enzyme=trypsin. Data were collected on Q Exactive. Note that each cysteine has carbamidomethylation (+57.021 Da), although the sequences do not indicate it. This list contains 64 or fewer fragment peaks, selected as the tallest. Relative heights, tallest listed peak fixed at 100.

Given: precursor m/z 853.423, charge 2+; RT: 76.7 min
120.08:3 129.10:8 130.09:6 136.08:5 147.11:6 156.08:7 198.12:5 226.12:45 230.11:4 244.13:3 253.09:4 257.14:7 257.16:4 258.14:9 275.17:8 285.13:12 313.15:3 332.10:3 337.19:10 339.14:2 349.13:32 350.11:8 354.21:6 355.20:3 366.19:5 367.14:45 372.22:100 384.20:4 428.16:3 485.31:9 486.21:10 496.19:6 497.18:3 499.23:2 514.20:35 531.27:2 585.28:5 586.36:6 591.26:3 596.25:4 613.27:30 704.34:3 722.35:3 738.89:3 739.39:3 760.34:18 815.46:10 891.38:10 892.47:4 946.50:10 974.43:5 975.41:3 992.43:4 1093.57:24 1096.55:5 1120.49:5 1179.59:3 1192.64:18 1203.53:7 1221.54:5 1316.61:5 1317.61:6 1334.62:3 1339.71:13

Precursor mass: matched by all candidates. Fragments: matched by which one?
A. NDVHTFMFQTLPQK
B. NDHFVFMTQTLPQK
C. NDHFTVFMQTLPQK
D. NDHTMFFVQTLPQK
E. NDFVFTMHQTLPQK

Option: B; peptide: NDHFVFMTQTLPQK. Matched ions (b and y): 10 for A, 20 for B, 14 for C, 12 for D and 10 for E.

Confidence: confident, 99%
Peaks accounted for:
* 120.08 = immonium F
* 129.10 = y1-H2O
* 130.09 = y1-NH3
* 147.11 = y1
* 198.12 = int PQ-CO
* 226.12 = int PQ
* 230.11 = int TQ
* 253.09 = int DH
* 257.14 = int HF-CO
* 257.16 = y2-H2O
* 258.14 = y2-NH3
* 275.17 = y2
* 285.13 = int HF
* 339.14 = a3
* 349.13 = b3-H2O
* 350.11 = b3-NH3
* 354.21 = y3-H2O
* 355.20 = y3-NH3
* 367.14 = b3
* 372.22 = y3
* 384.20 = int HFV
* 485.31 = y4
* 486.21 = a4
* 496.19 = b4-H2O
* 497.18 = b4-NH3
* 499.23 = int DHFV
* 514.20 = b4
* 531.27 = int HFVF
* 585.28 = a5
* 586.36 = y5
* 596.25 = b5-NH3
* 613.27 = b5
* 738.89 = y12++
* 739.39 = y12++ 13C
* 760.34 = b6
* 815.46 = y7
* 891.38 = b7
* 946.50 = y8
* 992.43 = b8
* 1093.57 = y9
* 1120.49 = b9
* 1192.64 = y10
* 1203.53 = b10-H2O
* 1221.54 = b10
* 1316.61 = b11-H2O
* 1317.61 = b11-H2O 13C
* 1334.62 = b11
* 1339.71 = y11